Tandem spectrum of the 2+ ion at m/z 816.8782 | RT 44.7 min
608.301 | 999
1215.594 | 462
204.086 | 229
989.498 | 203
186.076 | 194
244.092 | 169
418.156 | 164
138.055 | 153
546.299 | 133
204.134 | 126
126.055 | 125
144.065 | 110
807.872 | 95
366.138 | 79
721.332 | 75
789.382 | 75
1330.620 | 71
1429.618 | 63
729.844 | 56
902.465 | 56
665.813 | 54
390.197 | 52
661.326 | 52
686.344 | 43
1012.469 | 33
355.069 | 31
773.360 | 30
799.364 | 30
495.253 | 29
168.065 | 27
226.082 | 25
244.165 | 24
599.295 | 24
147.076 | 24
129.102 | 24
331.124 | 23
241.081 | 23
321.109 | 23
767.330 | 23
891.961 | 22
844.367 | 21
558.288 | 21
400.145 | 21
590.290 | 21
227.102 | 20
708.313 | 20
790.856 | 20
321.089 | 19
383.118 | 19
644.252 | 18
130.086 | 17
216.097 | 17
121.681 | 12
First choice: SSQDPESLQDRGEGK
Certainty: very strong
Runners-up: none found
Theoretical neutral mass: 1631.7387 Da
Precursor mass error: +1.9 ppm
Matched intensity: 71%
Bond coverage: 11 of 14
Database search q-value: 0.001
Organism: Homo sapiens
Residues the ladder does not order: P5-E6, G12-E13, G14-K15
Ion assignments: 204.13 -> y2 | 390.20 -> y4 | 546.30 -> y5 | 661.33 -> y6 | 789.38 -> y7 | 902.47 -> y8 | 989.50 -> y9 | 495.25 -> y9++ | 1215.59 -> y11 | 608.30 -> y11++ | 1330.62 -> y12 | 665.81 -> y12++ | 729.84 -> y13++ | 773.36 -> y14++ | 418.16 -> b4 | 644.25 -> b6 | 844.37 -> b8 | 1429.62 -> b13 | 129.10 -> y1-H2O | 130.09 -> y1-NH3 | 599.30 -> y11-H2O++ | 721.33 -> y13-NH3++ | 400.15 -> b4-H2O | 147.08 -> a2 | 807.87 -> precursor-H2O++ | 216.10 -> int. SQ | 227.10 -> int. PE | 244.09 -> int. QD | 331.12 -> int. SQD

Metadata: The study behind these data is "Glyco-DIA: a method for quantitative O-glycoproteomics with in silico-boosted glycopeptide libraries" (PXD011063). Sample organism: Homo sapiens. The sample: material: serum; depletion: top 12 abundant proteins depleted; extract: Jacalin lectin enrichment (T/Tn glycopeptides), high-pH fractionated. Proteolysis was carried out with trypsin. Mass spectrometer: Orbitrap Fusion. Fragmentation method: HCD.